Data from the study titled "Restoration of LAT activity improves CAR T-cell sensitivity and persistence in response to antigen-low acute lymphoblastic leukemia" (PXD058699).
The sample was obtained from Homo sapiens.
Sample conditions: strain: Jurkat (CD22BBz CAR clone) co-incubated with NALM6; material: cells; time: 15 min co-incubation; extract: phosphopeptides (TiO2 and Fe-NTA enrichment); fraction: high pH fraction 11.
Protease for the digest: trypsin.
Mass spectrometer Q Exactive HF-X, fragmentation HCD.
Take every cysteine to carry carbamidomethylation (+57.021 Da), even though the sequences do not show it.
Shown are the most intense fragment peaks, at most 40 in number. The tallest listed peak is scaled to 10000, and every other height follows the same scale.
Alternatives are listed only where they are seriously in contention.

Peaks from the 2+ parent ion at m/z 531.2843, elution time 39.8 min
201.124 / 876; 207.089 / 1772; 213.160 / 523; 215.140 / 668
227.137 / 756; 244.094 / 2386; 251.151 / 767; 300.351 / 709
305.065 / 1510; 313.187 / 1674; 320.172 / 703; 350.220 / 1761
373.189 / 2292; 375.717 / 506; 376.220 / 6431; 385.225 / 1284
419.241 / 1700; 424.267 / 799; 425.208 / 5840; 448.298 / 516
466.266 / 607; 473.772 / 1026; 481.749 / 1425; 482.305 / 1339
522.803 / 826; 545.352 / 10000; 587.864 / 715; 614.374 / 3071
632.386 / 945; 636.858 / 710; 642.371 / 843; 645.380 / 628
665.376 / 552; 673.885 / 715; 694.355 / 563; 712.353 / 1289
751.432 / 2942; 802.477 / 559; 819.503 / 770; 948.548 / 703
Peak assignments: 213.16 [b2+], 251.15 [int(LH)], 305.07 [int(HS[Phospho])], 350.22 [b3+], 376.22 [y7-H3PO4++], 419.24 [b4-H3PO4+], 425.21 [y7++], 448.30 [y4+], 481.75 [y8++], 545.35 [y5+], 614.37 [y6-H3PO4+], 712.35 [y6+], 751.43 [y7-H3PO4+]
Possible peptides:
- VLHS[Phospho]PPAVR[Label:13C(6)] | confident
Chemical formula: C38[13C]6H75N14O14P | Calculated monoisotopic mass: 1060.5526 Da | Precursor error: +1.4 ppm | Matched intensity: 59% | Cleavages seen: 5 of 8 | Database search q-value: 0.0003 | Protein: Microtubule cross-linking factor 1 (MTCL1, Q9Y4B5) | Location: 1511-1519 | Taxon: Homo sapiens | Neutral mass: 1060.554 Da | Stretches of unproven order: P6-R9